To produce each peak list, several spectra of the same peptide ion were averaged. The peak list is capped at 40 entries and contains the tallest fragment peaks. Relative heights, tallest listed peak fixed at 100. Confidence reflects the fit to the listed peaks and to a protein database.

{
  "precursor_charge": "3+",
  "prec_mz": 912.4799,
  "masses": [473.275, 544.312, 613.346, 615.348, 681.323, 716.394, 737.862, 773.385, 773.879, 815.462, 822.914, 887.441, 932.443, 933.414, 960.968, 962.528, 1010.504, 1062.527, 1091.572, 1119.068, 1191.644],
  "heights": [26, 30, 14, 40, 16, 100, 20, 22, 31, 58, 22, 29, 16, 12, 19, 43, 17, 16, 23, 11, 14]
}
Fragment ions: y4 473.275 | y5 544.312 | y6 615.348 | y7 716.394 | y8 815.462 | y9 962.528 | y10 1091.572 | b6 613.346 | b12++ 681.323 | b13++ 737.862 | b14++ 773.385 | b15++ 822.914 | b16++ 887.441 | b17++ 960.968 | b18++ 1010.504 | b14++ isotope 773.879
Top candidate: EIGSLIFDKDDQLAVEFVTAAANIR
Certainty: high
Molecular formula: C122H195N31O40
Calculated monoisotopic mass: 2734.4178 Da
Explained intensity: 88%
Stretches of unproven order: E1-I6, F7-Q12, A22-R25

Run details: The sample under study is from Zea mays. For these spectra the fragmentation method was CID.